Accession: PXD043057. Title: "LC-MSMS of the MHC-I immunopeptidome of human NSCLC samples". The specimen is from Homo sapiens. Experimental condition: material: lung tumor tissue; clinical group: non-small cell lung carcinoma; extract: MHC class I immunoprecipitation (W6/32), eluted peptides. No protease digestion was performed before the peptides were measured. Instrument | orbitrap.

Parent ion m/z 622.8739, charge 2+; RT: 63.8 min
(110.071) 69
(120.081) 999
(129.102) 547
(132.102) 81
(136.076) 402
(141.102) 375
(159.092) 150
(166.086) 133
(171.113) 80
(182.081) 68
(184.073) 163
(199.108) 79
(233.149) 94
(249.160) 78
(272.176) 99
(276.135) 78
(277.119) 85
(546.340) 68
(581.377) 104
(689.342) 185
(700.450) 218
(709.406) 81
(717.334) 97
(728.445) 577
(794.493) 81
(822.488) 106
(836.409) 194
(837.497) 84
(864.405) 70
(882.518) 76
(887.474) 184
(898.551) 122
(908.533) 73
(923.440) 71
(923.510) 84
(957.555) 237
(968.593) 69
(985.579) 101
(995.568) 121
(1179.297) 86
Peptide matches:
  IYIRYLYKL - 90%
Mods: none
Molecular formula: C63H97N13O13
Mass error: +0.3 ppm
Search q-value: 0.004
Protein: Dedicator of cytokinesis protein 5 (DOCK5, Q9H7D0)
Residues: 1239-1247
Annotation: y1 132.10; y7 968.59; b4 546.34; b5 709.41; b6 822.49; a2 249.16; a6 794.49; Y immonium 136.08